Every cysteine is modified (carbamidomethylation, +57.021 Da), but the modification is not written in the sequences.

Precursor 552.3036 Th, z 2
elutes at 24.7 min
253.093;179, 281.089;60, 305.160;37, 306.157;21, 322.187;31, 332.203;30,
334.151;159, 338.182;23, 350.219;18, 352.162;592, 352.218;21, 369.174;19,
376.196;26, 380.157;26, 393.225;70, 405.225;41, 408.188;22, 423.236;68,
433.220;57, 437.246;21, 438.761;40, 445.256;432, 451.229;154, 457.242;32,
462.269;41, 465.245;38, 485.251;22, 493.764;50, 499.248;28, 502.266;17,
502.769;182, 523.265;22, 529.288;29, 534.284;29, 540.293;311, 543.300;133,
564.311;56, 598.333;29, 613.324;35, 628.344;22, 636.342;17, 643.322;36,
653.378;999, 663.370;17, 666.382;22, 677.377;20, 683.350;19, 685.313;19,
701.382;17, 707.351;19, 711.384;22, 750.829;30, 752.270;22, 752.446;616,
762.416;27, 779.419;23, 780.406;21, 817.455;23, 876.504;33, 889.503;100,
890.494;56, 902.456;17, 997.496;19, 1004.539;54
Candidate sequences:
1) VDHVIFAFR (99%)
PTMs: none
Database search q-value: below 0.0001
Residues the ladder does not order: none
Matched peaks: 322.19: y(2)+; 393.23: y(3)+; 540.29: y(4)+; 653.38: y(5)+; 752.45: y(6)+; 889.50: y(7)+; 445.26: y(7)++; 1004.54: y(8)+; 502.77: y(8)++; 352.16: b(3)+; 451.23: b(4)+; 564.31: b(5)+; 711.38: b(6)+; 465.25: b(8)++; 305.16: y(2)-NH3+; 376.20: y(3)-NH3+; 523.27: y(4)-NH3+; 493.76: y(8)-H2O++; 334.15: b(3)-H2O+; 433.22: b(4)-H2O+; 423.24: a(4)+; 543.30: prec-H2O++; 253.09: DH internal; 350.22: HVI internal

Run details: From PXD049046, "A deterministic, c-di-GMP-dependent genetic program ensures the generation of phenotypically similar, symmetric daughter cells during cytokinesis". Source organism: Myxococcus xanthus. Experimental condition: material: cells; treatment: biotin 100 µM and cephalexin 35 µg/ml; time: 4 h; medium: 1% CTT liquid medium; extract: streptavidin enrichment of biotinylated proteins, on-bead tryptic digest. The peptides result from digestion with trypsin. Fragmentation by HCD; spectra measured on Orbitrap Exploris 480.